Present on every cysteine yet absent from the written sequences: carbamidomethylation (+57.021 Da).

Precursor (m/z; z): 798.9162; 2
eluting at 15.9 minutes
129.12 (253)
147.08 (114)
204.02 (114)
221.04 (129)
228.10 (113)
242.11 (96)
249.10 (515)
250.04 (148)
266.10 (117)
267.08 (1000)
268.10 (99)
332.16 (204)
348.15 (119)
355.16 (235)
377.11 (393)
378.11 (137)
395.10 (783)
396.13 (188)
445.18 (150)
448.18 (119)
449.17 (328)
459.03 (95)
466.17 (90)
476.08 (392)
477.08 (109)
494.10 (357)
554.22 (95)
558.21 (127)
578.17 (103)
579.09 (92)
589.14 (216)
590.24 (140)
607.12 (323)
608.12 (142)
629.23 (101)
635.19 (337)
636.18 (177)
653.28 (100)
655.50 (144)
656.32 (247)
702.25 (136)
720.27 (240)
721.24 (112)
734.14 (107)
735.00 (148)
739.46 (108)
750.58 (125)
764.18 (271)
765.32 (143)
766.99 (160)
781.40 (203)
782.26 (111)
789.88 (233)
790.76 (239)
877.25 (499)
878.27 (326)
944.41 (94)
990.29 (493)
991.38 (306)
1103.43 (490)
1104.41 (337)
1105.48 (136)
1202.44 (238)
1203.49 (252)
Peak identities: 147.08 (y(1)), 204.02 (y(2)), 249.10 (b(2)-H2O), 267.08 (b(2)), 348.15 (y(4)), 377.11 (b(3)-H2O), 395.10 (b(3)), 396.13 (b(3) M+1), 449.17 (y(5)), 466.17 (a(4)), 476.08 (b(4)-H2O), 494.10 (b(4)), 578.17 (y(6)), 589.14 (b(5)-H2O), 607.12 (b(5)), 608.12 (b(5) M+1), 635.19 (y(7)), 636.18 (y(7) M+1), 702.25 (b(6)-H2O), 720.27 (b(6)), 721.24 (b(6) M+1), 764.18 (y(8)), 765.32 (y(8) M+1), 789.88 (prec-H2O^2), 877.25 (y(9)), 878.27 (y(9) M+1), 944.41 (b(8)-H2O), 990.29 (y(10)), 991.38 (y(10) M+1), 1103.43 (y(11)), 1104.41 (y(11) M+1), 1202.44 (y(12))
Possible sequences:
* EHQVLIIEGETGSGK (prob. 99%)
Precursor mass error: +1.5 ppm; Explained intensity: 67%; Bond coverage: 12 of 14; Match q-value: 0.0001; Taxon: Drosophila melanogaster; Stretches of unproven order: E1-H2, G12-S13

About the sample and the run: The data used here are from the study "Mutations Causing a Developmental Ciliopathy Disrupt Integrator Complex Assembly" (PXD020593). The study covers Drosophila melanogaster and Homo sapiens. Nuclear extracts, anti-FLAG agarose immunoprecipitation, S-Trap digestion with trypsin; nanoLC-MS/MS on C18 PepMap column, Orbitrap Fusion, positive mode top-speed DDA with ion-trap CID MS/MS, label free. Conditions of this sample: strain: S2. The proteins had been digested by trypsin. Instrument of acquisition: Orbitrap Fusion. MS2 resolution: low (0.5 m/z tolerance).